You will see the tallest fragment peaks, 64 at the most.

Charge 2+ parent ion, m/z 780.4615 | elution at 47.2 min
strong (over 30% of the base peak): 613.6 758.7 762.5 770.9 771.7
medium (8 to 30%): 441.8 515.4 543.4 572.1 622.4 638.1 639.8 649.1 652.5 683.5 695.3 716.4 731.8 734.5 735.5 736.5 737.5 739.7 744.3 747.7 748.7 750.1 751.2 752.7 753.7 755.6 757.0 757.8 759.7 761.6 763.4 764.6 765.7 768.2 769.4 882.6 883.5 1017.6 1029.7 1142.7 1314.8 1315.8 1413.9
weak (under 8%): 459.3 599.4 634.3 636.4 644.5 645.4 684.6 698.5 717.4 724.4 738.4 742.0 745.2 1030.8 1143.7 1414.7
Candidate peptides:
#1 RVTSVPELFLTAVK (very high)
Mods: none; Elemental formula: C72H122N18O20; Bonds covered: 7 of 13; Measured neutral mass: 1558.908 Da; Residues whose order the peaks leave open: R1-V5, P6-E7, T11-A12
Fragment assignments: precursor-18^2+ = 771.7 | b11-18^2+ = 613.6 | b8 = 882.6 | a5 = 515.4 | b5 = 543.4 | b9 = 1029.7 | b7 = 769.4 | b13 = 1413.9 | b10^2+ = 572.1 | b8^2+ = 441.8 | b10 = 1142.7 | b12 = 1314.8 | y9 = 1017.6 | b8 isotope = 883.5 | b6-18 = 622.4 | b12 isotope = 1315.8 | b10 isotope = 1143.7 | b9 isotope = 1030.8 | b13 isotope = 1414.7

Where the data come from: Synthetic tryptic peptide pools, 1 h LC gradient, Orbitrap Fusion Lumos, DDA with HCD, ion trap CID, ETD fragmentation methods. Sample conditions: run type: standard; material: synthetic tryptic peptide pool. Precursors were fragmented using CID. Fragment tolerance: 0.5 m/z. These are synthetic peptides, not a digest.